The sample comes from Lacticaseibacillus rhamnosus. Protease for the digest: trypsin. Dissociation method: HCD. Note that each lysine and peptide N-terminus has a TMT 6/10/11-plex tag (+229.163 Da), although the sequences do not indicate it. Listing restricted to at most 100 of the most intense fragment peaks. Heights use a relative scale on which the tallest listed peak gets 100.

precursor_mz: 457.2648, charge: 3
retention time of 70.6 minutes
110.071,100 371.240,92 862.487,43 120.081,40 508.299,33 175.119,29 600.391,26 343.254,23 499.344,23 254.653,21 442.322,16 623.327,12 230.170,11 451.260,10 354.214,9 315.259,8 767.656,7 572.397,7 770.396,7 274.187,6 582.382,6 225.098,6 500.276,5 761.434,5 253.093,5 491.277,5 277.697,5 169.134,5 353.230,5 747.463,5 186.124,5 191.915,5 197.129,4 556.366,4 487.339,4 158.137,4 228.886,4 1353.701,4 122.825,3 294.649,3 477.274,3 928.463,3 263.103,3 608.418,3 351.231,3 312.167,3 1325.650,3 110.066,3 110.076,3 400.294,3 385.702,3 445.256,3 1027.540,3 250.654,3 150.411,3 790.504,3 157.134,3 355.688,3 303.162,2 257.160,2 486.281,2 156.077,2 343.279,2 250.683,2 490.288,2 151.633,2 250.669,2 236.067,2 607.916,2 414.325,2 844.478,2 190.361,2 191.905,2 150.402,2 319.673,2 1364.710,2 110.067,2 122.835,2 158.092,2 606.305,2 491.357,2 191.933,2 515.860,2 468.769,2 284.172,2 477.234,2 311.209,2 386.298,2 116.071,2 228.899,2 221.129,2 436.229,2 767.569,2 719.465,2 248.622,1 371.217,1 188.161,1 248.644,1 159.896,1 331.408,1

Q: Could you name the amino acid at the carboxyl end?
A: It is arginine (R).

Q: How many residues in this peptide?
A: The peptide has 10 residues.

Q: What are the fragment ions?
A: 175.119 (y1 +R); 274.187 (y2 +V); 371.240 (y3 +P); 186.124 (y3++); 508.299 (y4 +H); 254.653 (y4++); 623.327 (y5 +D); 312.167 (y5++); 770.396 (y6 +F); 385.702 (y6++); 436.229 (y7++ +T); 928.463 (y8 +G); 1027.540 (y9 +V); 343.254 (b1 +I); 442.322 (b2 +V); 499.344 (b3 +G); 600.391 (b4 +T); 747.463 (b5 +F); 862.487 (b6 +D); 500.276 (b7++ +H); 158.092 (y1-NH3); 257.160 (y2-NH3); 353.230 (y3-H2O); 354.214 (y3-NH3); 490.288 (y4-H2O); 491.277 (y4-NH3); 606.305 (y5-NH3); 303.162 (y5-H2O++); 582.382 (b4-H2O); 844.478 (b6-H2O); 315.259 (a1); 414.325 (a2); 572.397 (a4); 719.465 (a5); 451.260 (precursor-H2O+++); 169.134 (int(PV-CO)); 197.129 (int(PV)); 225.098 (int(DH-CO)); 253.093 (int(DH)); 263.103 (int(FD)); 110.071 (Imm-H); 120.081 (Imm-F); 230.170 (intact tag)

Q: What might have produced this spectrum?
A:
* IVGTFDHPVR (99%)

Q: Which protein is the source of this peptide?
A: SDR family oxidoreductase (H0N82_04990, A0A853J2Y1), residues 219 to 228; it is shared, with other genes numbering 3.

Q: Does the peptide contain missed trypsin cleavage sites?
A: Zero missed sites.

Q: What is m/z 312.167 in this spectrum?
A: Assignment for m/z 312.167: y5++, i.e. the last 5 residues (DHPVR), charge 2+.